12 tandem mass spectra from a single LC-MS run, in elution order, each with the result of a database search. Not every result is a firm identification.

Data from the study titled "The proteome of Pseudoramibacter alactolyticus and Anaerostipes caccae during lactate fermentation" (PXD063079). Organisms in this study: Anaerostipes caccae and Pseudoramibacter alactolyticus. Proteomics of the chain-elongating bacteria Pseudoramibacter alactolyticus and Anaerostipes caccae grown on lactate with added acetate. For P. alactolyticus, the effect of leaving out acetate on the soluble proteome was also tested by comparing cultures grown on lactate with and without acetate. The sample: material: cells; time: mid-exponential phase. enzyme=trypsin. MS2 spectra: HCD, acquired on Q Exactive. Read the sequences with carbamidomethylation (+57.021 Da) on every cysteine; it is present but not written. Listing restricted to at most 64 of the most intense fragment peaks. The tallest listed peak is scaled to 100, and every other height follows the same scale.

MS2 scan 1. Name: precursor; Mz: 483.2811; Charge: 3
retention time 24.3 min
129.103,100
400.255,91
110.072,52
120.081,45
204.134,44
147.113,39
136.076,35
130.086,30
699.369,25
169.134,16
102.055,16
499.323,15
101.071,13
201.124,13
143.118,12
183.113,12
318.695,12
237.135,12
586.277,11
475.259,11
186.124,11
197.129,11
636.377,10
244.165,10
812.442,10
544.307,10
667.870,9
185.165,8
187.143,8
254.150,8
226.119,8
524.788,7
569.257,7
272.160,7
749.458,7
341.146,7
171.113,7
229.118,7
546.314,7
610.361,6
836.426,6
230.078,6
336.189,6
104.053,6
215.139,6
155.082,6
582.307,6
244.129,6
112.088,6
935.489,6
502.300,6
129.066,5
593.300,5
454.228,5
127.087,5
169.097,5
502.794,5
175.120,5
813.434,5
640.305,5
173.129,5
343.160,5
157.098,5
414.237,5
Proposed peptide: LDKN(deam)NIIHVPVGK
Est. probability: 50%
Other contenders: LDKNN(deam)IIHVPVGK - 45%
The site of the modification is ambiguous.
Assigned peaks, assuming the first: 110.072 Imm-H, 129.103 y1-H2O, 130.086 y1-NH3, 147.113 y1, 157.098 int. VG, 169.134 int. VP-CO, 186.124 y2-H2O, 197.129 int. VP, 201.124 a2, 204.134 y2, 229.118 b2, 230.078 int. N(deam)N, 237.135 int. HV, 244.129 int. DK, 254.150 int. PVG, 318.695 y6²⁺, 343.160 int. N(deam)NI, 400.255 y4, 454.228 b4-H2O, 475.259 b8²⁺, 499.323 y5, 524.788 b9²⁺, 546.314 y10²⁺, 569.257 b5-NH3, 586.277 b5, 610.361 y11²⁺, 636.377 y6, 667.870 y12²⁺, 699.369 b6, 749.458 y7, 812.442 b7

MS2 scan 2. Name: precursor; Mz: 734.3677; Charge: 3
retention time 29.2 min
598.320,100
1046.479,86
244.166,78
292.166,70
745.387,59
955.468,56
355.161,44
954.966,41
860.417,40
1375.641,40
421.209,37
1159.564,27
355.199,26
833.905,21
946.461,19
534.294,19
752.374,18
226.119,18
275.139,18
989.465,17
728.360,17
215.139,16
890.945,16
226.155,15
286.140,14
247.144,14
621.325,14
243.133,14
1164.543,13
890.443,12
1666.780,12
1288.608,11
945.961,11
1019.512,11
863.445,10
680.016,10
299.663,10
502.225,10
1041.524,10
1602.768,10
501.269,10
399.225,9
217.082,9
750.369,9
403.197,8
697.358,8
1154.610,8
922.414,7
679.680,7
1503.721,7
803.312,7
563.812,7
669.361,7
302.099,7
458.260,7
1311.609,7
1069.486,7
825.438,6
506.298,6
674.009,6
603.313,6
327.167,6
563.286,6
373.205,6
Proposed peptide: YKEIYKSELGEDFPQEPK as its M+1 isotope
Est. probability: 99%
Assigned peaks: 215.139 int. EI-CO, 217.082 int. SE, 226.119 int. PQ, 226.155 y2-H2O, 243.133 int. EI, 244.166 y2, 275.139 b2-NH3, 292.166 b2, 299.663 y5²⁺, 302.099 int. GED, 355.161 int. PQE, 355.199 y3-H2O, 373.205 y3, 403.197 b3-H2O, 421.209 b3, 458.260 int. KSEL, 501.269 y4, 506.298 a4, 534.294 b4, 598.320 y5, 669.361 a5, 679.680 y17³⁺, 680.016 y17³⁺ M+1, 697.358 b5, 728.360 b12²⁺, 745.387 y6, 752.374 y13²⁺, 833.905 y14²⁺, 860.417 y7, 890.443 y15²⁺, 890.945 y15²⁺ M+1, 945.961 y16-H2O²⁺, 946.461 y16-NH3²⁺, 954.966 y16²⁺, 955.468 y16²⁺ M+1, 989.465 y8, 1041.524 b8, 1046.479 y9, 1154.610 b9, 1159.564 y10, 1288.608 y11, 1375.641 y12, 1503.721 y13, 1602.768 b13, 1666.780 y14

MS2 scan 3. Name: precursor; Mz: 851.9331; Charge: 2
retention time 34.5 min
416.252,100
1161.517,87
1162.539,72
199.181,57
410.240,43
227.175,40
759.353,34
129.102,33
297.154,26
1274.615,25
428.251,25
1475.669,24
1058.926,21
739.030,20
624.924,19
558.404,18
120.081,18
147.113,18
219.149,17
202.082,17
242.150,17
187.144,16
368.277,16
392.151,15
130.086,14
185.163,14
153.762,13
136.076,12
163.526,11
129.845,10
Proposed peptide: LINSIGDMVNNDPATK as its M+1 isotope
Est. probability: 90%
Assigned peaks: 129.102 y1-H2O, 130.086 y1-NH3, 147.113 y1, 199.181 a2, 202.082 int. NS, 227.175 b2, 410.240 b4-H2O, 416.252 y4, 428.251 b4, 759.353 y7, 1161.517 y11, 1274.615 y12, 1475.669 y14

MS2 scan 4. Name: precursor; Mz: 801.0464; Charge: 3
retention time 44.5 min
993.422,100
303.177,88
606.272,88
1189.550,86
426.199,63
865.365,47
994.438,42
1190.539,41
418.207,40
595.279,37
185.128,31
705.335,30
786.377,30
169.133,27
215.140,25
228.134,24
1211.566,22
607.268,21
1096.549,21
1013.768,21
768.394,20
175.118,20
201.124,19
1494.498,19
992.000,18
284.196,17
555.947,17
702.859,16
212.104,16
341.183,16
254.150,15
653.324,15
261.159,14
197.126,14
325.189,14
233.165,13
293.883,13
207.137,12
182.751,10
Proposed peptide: LAVWSNDPNVDPVGACVGMN(deam)GAR as its M+1 isotope
Est. probability: 70%
Assigned peaks: 169.133 int. PV-CO, 175.118 y1, 185.128 b2, 197.126 int. PV, 212.104 int. PN, 228.134 int. VGA, 254.150 int. PVG, 284.196 b3, 303.177 y3, 325.189 int. PVGA, 418.207 y4, 426.199 int. DPNV, 595.279 y12²⁺, 606.272 y6, 705.335 y7, 786.377 b7, 865.365 y8, 993.422 y10, 1096.549 b10, 1189.550 y12, 1211.566 b11

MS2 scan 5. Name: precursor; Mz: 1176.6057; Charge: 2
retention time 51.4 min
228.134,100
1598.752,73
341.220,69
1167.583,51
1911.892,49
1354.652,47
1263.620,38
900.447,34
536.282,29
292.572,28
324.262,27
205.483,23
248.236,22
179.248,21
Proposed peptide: LNIVSNLKDFGINEEEFNQK as its M+1 isotope
Est. probability: 90%
Assigned peaks: 228.134 b2, 341.220 b3, 536.282 y4, 1167.583 prec-NH3²⁺, 1354.652 y11, 1911.892 y16

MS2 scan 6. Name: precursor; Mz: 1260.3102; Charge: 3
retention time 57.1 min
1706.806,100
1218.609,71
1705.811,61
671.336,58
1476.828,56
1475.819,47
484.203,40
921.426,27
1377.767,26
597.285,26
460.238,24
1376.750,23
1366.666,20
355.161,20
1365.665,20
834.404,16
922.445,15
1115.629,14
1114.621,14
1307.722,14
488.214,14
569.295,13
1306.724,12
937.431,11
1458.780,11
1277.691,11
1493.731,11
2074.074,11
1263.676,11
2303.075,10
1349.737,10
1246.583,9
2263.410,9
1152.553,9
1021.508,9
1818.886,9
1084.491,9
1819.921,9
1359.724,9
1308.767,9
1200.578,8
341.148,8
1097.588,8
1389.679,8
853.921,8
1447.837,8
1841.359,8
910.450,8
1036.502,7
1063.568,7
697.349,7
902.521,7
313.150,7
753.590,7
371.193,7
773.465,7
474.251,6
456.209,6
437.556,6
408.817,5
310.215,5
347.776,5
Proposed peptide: VLKDLGFQNVYVVPEQELPDGAFPTVSYPNPESK as its M+2 isotope
Est. probability: 80%
Other contenders: VLKDLGFQNVYVVPEQ(deam)ELPDGAFPTVSYPNPESK as its M+1 isotope - 10%
A deamidated peptide is hard to tell from a heavier isotope of the unmodified one.
Assigned peaks, assuming the first: 341.148 int. NPE, 355.161 int. PEQ, 371.193 int. QEL, 460.238 y4, 484.203 int. PEQE, 488.214 int. PDGAF, 597.285 int. PEQEL, 671.336 y6, 773.465 b7, 834.404 y7, 921.426 y8, 1097.588 b10-NH3, 1114.621 b10, 1115.629 b10 M+1, 1200.578 y11-H2O, 1218.609 y11, 1277.691 b11, 1359.724 b12-NH3, 1365.665 y12, 1366.666 y12 M+1, 1376.750 b12, 1447.837 a13, 1458.780 b13-NH3, 1475.819 b13, 1476.828 b13 M+1, 1493.731 y14, 1705.811 y16, 1706.806 y16 M+1, 1818.886 y17

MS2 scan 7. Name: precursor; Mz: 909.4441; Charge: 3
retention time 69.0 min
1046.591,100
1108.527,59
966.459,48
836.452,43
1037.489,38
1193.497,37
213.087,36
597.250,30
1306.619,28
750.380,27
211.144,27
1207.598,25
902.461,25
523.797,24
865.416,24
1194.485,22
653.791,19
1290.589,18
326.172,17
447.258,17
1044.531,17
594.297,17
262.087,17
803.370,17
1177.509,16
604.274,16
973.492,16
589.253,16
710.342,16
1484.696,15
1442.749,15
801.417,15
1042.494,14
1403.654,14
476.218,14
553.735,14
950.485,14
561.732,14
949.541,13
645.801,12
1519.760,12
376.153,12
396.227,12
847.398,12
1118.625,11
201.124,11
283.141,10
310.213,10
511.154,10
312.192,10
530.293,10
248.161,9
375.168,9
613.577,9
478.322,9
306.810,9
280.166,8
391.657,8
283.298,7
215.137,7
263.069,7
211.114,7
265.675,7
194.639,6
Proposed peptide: unidentified

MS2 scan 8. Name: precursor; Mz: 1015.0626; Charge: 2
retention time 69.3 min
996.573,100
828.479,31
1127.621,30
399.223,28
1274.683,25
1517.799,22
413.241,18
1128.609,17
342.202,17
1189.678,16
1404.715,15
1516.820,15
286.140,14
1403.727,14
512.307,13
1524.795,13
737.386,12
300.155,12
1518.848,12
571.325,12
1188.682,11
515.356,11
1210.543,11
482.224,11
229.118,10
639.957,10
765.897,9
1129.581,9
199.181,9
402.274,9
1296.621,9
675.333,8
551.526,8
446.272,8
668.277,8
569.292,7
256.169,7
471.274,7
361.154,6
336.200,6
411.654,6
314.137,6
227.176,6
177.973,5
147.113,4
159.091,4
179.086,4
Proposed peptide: LLDAVLEFMPAPTDIAAIK as its M+1 isotope
Est. probability: 99%
Assigned peaks: 147.113 y1, 199.181 a2, 227.176 b2, 229.118 int. LD, 286.140 int. DAV, 300.155 int. LDA, 314.137 int. PTD, 342.202 b3, 399.223 int. LDAV, 402.274 y4, 413.241 b4, 482.224 int. PAPTD, 512.307 b5, 515.356 y5, 569.292 int. PTDIAA, 828.479 y8, 996.573 y10, 1127.621 y11, 1129.581 b10, 1274.683 y12, 1403.727 y13, 1516.820 y14

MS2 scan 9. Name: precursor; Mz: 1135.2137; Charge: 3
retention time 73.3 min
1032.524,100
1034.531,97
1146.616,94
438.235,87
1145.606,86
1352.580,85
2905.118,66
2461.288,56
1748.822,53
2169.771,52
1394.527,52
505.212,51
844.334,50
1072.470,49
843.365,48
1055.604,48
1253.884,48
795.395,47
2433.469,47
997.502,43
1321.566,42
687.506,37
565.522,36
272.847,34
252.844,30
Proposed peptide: YLEM(ox)AEGYVTGIALDEEDQIIGYQFVSFGK as its M+2 isotope
Est. probability: 60%
Assigned peaks: 438.235 y4, 795.395 y7-NH3, 1032.524 y9, 1072.470 b9, 1145.606 y10, 1146.616 y10 M+1

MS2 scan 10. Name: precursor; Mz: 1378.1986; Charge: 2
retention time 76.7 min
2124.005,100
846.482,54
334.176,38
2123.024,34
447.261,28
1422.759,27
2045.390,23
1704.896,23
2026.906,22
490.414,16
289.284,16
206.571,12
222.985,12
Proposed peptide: IGYIIAPCEAEDYADLLPVFIASGR as its M+2 isotope
Est. probability: 60%
Assigned peaks: 334.176 b3, 447.261 b4, 846.482 y8, 2123.024 y19

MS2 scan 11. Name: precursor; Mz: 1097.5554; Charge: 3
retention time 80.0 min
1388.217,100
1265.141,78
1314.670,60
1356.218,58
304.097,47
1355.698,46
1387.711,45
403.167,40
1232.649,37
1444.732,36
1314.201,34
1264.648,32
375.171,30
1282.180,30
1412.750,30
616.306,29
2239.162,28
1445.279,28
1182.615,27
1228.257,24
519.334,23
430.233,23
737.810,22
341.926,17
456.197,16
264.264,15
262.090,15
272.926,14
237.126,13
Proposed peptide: GMDVIFVTTAN(deam)TDEEARELLTLFGM(ox)PFKK
Est. probability: 35%
Assigned peaks: 304.097 b3, 375.171 a4, 403.167 b4, 519.334 y4, 1265.141 y22²⁺, 1314.670 y23²⁺, 1356.218 y24-CH4SO²⁺, 1388.217 y24²⁺, 1412.750 y25-CH4SO²⁺, 1444.732 y25²⁺

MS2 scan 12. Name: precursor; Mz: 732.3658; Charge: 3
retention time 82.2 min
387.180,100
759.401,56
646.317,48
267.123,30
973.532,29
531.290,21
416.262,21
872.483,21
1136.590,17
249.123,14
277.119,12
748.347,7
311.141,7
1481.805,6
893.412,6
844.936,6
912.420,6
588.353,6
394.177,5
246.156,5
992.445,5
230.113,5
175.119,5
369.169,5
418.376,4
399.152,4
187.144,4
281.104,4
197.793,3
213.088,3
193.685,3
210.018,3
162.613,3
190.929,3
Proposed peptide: FETAGIEYFYTLIDDAVAR as its M+1 isotope
Est. probability: 99%
Assigned peaks: 175.119 y1, 230.113 int. TAG, 246.156 y2, 249.123 a2, 277.119 b2, 311.141 int. YF, 416.262 y4, 531.290 y5, 646.317 y6, 748.347 b7, 759.401 y7, 844.936 y14²⁺, 872.483 y8, 893.412 b8-H2O, 973.532 y9, 1136.590 y10